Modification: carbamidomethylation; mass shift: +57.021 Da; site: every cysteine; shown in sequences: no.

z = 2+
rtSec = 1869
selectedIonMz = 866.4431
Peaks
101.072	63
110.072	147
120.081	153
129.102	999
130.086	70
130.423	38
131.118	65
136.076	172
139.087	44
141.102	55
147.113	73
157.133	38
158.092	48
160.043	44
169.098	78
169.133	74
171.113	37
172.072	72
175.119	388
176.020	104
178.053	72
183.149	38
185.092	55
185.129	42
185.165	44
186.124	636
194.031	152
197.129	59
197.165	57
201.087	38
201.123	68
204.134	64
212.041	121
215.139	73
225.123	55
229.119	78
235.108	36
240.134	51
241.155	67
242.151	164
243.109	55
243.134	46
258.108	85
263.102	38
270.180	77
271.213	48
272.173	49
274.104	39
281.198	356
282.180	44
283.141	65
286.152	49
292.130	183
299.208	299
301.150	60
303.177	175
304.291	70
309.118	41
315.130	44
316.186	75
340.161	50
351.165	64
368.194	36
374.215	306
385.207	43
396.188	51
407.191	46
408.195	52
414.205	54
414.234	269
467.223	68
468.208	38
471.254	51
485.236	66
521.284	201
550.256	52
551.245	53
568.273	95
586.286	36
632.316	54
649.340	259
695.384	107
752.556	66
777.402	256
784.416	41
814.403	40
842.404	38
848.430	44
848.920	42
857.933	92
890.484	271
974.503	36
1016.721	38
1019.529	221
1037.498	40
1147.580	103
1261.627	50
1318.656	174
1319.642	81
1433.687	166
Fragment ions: {"175.119": "y_1 +R", "303.177": "y_2 +Q", "374.215": "y_3 +A", "521.284": "y_4 +F", "649.340": "y_5 +Q", "777.402": "y_6 +Q", "890.484": "y_7 +L", "1019.529": "y_8 +E", "1147.580": "y_9 +Q", "1261.627": "y_10 +N", "1318.656": "y_11 +G", "1433.687": "y_12 +D", "186.124": "b_2 +GK", "299.208": "b_3 +L", "414.234": "b_4 +D", "471.254": "b_5 +G", "842.404": "b_8 +NQE", "158.092": "y_1-NH3", "286.152": "y_2-NH3", "632.316": "y_5-NH3", "169.098": "b_2-NH3", "281.198": "b_3-H2O", "282.180": "b_3-NH3", "568.273": "b_6-NH3", "271.213": "a_3", "814.403": "a_8", "857.933": "parent-NH3²⁺", "172.072": "internal-GN", "201.123": "internal-LD-CO", "215.139": "internal-EL-CO", "225.123": "internal-EL-H2O", "229.119": "internal-LD", "242.151": "internal-LQ", "243.109": "internal-NQ", "243.134": "internal-EL", "258.108": "internal-QE", "485.236": "internal-NQEL", "101.072": "immonium Q", "120.081": "immonium F"}
Peptide call: GKLDGNQELQQFAQR (near certain)
PTMs: none; Elemental formula: C73H118N24O25; Calculated monoisotopic mass: 1730.8700 Da; Error: +1.0 ppm; Explained intensity: 55%; Bonds covered: 13 of 14; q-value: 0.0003; Observed mass: 1730.872 Da; Order not shown by the fragments: G1-K2

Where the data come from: Sample species: Macrostomum lignano. Digestion enzyme: trypsin. Instrument = Q Exactive; fragmentation = HCD.